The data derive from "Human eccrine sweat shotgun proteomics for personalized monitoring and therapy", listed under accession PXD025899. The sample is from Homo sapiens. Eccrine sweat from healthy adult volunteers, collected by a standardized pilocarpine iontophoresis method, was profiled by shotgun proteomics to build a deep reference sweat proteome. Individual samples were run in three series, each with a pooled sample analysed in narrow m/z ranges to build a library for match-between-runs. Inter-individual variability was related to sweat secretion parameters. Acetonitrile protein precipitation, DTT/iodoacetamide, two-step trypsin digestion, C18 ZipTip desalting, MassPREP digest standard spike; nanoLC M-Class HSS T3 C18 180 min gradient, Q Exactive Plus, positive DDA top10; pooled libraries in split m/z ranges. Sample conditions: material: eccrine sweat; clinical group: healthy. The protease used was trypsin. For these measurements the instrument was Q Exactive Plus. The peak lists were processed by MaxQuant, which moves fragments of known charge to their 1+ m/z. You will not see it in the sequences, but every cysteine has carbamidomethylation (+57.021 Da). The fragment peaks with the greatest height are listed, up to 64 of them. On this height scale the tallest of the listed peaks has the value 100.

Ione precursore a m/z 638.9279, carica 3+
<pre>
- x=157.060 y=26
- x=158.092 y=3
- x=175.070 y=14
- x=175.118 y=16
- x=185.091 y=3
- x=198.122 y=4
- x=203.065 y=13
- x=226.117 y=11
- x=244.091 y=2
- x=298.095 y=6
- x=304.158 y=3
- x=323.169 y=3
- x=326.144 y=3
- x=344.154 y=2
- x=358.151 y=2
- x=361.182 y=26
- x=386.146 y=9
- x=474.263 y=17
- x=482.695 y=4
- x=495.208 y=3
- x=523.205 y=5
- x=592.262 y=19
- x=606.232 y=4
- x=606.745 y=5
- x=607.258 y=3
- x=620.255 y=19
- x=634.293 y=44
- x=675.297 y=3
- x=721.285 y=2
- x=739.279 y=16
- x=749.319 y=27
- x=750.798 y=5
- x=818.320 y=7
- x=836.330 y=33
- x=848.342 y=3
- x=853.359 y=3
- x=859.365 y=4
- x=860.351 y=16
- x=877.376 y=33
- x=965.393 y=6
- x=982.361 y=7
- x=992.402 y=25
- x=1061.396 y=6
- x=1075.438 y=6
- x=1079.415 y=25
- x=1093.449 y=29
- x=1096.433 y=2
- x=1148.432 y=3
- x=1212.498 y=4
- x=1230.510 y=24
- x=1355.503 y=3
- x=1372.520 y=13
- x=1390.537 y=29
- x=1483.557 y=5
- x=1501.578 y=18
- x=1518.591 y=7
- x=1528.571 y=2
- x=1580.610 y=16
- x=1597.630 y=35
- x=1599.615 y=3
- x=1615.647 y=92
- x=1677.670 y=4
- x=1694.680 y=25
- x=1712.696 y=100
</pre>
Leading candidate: SDPPQCHTDQDCLGER
Match probability: 99%
PTMs: only the fixed ones; Elemental formula: C74H115N25O31S2; Precursor error: -0.7 ppm; Matched intensity: 78%; Bond coverage: 14 of 15; Taxon: Homo sapiens; Precursor neutral mass: 1913.762 Da
Ions assigned:
175.118	y(1)
304.158	y(2)
361.182	y(3)
474.263	y(4)
634.293	y(5)
749.319	y(6)
877.376	y(7)
992.402	y(8)
1093.449	y(9)
1230.510	y(10)
1390.537	y(11)
1518.591	y(12)
1615.647	y(13)
1712.696	y(14)
203.065	b(2)
158.092	y(1)-NH3
344.154	y(3)-NH3
859.365	y(7)-H2O
860.351	y(7)-NH3
1075.438	y(9)-H2O
1212.498	y(10)-H2O
1372.520	y(11)-H2O
1501.578	y(12)-NH3
750.798	y(12)-H2O^2
1597.630	y(13)-H2O
1694.680	y(14)-H2O
848.342	y(14)-NH3^2
1148.432	b(10)-H2O
175.070	a(2)
198.122	int(PQ-CO)
226.117	int(PQ)
244.091	int(DQ)
298.095	int(CH)
323.169	int(PPQ)
386.146	int(PQC)
523.205	int(PQCH)
620.255	int(PPQCH)
739.279	int(PQCHTD)